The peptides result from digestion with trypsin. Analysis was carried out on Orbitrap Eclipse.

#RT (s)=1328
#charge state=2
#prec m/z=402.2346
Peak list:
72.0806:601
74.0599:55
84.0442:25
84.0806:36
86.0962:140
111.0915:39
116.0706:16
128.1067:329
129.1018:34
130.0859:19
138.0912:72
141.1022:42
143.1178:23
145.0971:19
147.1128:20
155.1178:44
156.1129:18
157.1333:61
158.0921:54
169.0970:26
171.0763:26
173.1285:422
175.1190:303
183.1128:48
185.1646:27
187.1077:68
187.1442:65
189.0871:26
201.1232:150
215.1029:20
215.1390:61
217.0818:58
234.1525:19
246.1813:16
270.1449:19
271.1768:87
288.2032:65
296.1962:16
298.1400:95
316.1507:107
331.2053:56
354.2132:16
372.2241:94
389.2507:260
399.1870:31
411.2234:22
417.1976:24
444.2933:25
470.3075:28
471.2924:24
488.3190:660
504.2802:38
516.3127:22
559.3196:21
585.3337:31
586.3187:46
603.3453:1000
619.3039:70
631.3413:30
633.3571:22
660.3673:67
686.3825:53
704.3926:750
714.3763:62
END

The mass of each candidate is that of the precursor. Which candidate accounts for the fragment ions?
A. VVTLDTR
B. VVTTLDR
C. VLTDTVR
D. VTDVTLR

Option D: VTDVTLR.

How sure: secure, 99%
Assigned peaks: y5 at 603.3453, y6 at 704.3926, y4 at 488.3190, immonium V at 72.0806, a2 at 173.1285, y1 at 175.1190, y3 at 389.2507, b2 at 201.1232, immonium L/I at 86.0962, b3 at 316.1507, b3-H2O at 298.1400, y3-NH3 at 372.2241, y2-NH3 at 271.1768, internal DV-CO at 187.1077, y2 at 288.2032, internal TL-CO at 187.1442, internal TL at 215.1390, internal TD at 217.0818, immonium T at 74.0599, y1-NH3 at 158.0921, y6-H2O at 686.3825, b2-H2O at 183.1128, y5-NH3 at 586.3187, y5-H2O at 585.3337, y4-H2O at 470.3075, internal TD-CO at 189.0871, internal TDVT at 417.1976, y4-NH3 at 471.2924, internal DV at 215.1029